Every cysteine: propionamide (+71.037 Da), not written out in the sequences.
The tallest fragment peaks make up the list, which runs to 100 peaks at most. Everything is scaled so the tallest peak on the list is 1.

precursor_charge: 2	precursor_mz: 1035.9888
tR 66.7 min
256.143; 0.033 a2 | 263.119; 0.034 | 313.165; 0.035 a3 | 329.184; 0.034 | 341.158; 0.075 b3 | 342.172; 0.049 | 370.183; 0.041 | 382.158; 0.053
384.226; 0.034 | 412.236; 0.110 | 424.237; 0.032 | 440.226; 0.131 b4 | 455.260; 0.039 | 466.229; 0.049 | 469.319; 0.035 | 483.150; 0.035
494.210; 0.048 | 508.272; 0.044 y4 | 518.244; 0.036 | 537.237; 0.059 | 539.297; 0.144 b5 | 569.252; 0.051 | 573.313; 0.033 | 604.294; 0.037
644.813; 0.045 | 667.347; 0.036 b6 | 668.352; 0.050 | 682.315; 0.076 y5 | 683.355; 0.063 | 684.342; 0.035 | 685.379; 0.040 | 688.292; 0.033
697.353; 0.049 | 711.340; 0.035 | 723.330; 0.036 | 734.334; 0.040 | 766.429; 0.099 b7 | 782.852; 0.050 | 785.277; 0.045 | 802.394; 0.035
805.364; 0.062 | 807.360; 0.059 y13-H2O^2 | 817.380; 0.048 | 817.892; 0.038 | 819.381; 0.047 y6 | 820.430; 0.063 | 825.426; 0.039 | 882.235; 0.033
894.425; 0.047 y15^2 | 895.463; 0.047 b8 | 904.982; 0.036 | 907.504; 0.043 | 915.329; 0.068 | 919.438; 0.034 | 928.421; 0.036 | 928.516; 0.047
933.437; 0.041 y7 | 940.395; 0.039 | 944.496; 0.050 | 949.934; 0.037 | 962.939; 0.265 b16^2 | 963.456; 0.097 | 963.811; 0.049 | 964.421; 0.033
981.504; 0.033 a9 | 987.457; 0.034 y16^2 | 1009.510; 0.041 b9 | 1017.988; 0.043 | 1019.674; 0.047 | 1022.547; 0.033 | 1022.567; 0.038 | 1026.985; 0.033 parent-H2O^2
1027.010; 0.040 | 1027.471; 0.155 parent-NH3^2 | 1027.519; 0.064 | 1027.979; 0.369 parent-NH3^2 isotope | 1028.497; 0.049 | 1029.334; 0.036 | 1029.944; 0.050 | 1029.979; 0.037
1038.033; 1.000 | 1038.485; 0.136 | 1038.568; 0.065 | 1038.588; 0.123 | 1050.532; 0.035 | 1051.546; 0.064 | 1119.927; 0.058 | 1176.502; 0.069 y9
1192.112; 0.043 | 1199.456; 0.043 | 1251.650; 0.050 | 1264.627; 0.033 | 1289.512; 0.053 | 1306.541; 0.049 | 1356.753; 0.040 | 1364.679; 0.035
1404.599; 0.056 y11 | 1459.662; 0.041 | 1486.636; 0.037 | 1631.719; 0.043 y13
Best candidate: PWGVVQVENENHCDFVK
Probability correct: 99%
Elemental formula: C92H135N25O28S
Error: +0.1 ppm
Share of listed intensity explained: 31%
Measured neutral mass: 2069.963 Da
Termini: one end was not made by the enzyme
Order not fixed by the main ion series: D14-V16

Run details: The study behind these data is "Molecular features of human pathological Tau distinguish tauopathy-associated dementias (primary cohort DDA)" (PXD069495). In terms of species, the sample is from Homo sapiens. Sample conditions: material: cerebral cortex; clinical group: chronic traumatic encephalopathy; extract: sarkosyl-insoluble fraction. For digestion, trypsin was used. Data acquired on timsTOF Pro.